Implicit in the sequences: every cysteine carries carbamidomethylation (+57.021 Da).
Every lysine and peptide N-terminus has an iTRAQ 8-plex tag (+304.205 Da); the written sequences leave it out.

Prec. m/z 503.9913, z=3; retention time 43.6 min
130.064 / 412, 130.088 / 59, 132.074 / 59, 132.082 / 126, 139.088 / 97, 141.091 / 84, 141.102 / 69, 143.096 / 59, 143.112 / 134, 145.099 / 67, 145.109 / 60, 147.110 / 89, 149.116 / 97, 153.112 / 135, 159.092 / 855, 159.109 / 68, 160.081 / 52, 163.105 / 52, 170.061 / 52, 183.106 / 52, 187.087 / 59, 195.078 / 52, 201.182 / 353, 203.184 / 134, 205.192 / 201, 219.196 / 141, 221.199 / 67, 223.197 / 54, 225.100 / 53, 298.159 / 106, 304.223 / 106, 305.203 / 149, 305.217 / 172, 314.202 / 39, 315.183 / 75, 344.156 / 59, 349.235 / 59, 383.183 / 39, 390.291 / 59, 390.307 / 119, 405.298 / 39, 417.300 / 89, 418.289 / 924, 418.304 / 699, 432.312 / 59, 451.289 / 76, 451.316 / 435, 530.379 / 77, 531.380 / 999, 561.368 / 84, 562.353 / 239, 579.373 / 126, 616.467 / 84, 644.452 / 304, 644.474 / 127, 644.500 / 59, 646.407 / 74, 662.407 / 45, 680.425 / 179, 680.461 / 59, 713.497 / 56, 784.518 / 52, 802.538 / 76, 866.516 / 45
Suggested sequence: LLLWTQK
Confidence in the match: almost certain, 99%
Theoretical neutral mass: 1508.9540 Da | Mass error: -1.3 ppm | Bond coverage: 6 of 6 | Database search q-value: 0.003 | Order not shown by the fragments: none
Ion assignments: Imm-W (159.092), a1 (390.307), b1 (418.304), y1 (451.316), b2 (531.380), y2-H2O (561.368), y2-NH3 (562.353), y2 (579.373), a3 (616.467), b3 (644.474), y3-H2O (662.407), y3 (680.425), y4 (866.516)

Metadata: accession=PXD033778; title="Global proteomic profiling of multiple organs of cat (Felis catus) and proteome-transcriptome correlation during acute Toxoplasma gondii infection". organism=Felis catus. Tissue lysed in urea/thiourea, trypsin digestion, 8-plex iTRAQ labelling, SCX into 20 fractions, nanoLC on C18, TripleTOF 5600 data-dependent acquisition. Conditions of this sample: time: 7 days post-infection. Digestion of the proteins employed trypsin. Instrument of acquisition: TripleTOF 5600.